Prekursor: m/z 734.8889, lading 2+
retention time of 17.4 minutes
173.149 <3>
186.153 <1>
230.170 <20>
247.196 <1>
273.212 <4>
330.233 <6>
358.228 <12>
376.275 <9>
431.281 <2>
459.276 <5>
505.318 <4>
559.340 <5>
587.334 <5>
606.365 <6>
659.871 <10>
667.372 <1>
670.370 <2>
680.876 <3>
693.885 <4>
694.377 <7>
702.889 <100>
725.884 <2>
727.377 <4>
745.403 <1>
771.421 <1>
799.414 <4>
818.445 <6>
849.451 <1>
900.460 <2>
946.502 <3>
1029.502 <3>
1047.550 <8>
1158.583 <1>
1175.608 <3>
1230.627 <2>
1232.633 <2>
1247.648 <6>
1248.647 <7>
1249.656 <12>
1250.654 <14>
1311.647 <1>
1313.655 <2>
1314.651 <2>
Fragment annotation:
mz,ion
376.28,y1 +K[TMT6plex]
505.32,y2 +E
606.37,y3 +T
358.23,b1 +[TMT6plex]-Q
459.28,b2 +T
587.33,b3 +Q
818.45,y5-CH4SO
946.50,y6-CH4SO
1047.55,y7-CH4SO
670.37,b4-CH4SO
799.41,b5-CH4SO
900.46,b6-CH4SO
1029.50,b7-CH4SO
330.23,a1
431.28,a2
559.34,a3
702.89,p-CH4SO^2
725.88,p-H2O^2
230.17,whole tag
Shortlist:
- [TMT6plex]-QTQM[Oxidation]ETEK[TMT6plex] | secure
Mods: a TMT 6/10/11-plex tag on the N-terminus, oxidation on M4 and a TMT 6/10/11-plex tag on K8; Precursor mass error: -0.8 ppm; Backbone bonds with an ion: 6 of 7; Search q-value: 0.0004; Organism: Rattus norvegicus

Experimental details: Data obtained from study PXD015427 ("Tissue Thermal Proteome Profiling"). Material from Rattus norvegicus was analysed. Heated tissue or blood lysates processed with modified SP3, trypsin digestion, TMT10 labelling; shotgun LC-MS/MS on Q Exactive and Orbitrap Fusion Lumos. Protein digestion was performed with trypsin. Tandem mass spectra were obtained by HCD.